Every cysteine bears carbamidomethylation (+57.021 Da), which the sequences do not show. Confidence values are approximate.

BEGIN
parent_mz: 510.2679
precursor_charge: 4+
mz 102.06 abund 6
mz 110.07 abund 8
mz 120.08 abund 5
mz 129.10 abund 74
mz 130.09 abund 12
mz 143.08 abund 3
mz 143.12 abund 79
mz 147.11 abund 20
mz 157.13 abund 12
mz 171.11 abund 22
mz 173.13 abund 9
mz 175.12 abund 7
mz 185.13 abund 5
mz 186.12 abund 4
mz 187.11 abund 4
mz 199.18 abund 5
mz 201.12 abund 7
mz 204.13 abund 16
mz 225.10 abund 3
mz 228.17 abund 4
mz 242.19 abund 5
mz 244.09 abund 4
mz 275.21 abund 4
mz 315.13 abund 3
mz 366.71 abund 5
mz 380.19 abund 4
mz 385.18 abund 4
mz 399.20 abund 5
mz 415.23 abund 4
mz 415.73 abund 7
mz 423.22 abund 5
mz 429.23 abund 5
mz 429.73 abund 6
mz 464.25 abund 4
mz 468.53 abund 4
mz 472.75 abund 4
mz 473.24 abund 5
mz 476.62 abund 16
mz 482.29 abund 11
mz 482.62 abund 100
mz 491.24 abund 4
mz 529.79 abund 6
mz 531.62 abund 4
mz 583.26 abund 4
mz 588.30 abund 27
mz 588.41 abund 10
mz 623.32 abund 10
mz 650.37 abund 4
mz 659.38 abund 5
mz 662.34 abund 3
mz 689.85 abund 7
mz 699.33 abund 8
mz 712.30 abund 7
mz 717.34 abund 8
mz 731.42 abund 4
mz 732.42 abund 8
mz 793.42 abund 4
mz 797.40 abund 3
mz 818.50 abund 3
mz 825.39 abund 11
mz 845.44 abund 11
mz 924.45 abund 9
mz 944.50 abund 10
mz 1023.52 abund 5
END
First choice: AVSTSHQNGLVVKEPSAEGK
Estimated probability: 0.99
Modifications: none
Chemical formula: C86H144N26O31
Explained intensity: 50%
Backbone bonds with an ion: 10 of 19
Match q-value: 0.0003
Species: Mus musculus
Explained peaks: 102.06 imm. E; 110.07 imm. H; 129.10 y1-H2O; 130.09 y1-NH3; 143.12 a2; 147.11 y1; 171.11 b2; 186.12 y2-H2O; 187.11 y2-NH3; 204.13 y2; 423.22 y8^2; 472.75 y9^2; 491.24 y5; 531.62 y15^3; 588.30 y6; 623.32 y18^3; 699.33 y7-H2O; 717.34 y7; 825.39 b8; 845.44 y8; 944.50 y9

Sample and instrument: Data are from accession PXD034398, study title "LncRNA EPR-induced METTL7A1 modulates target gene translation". The sample comes from Mus musculus. The study examines how the lncRNA EPR induces Mettl7a1 in mouse mammary gland cells and what METTL7A1 does in the cytoplasm. Mass spectrometry identified proteins co-purifying with FLAG-tagged METTL7A1 in NMuMG cells compared with mock cells, pointing to translation initiation factors and RNA-binding proteins. Digestion was done with trypsin. For these measurements the instrument was Q Exactive.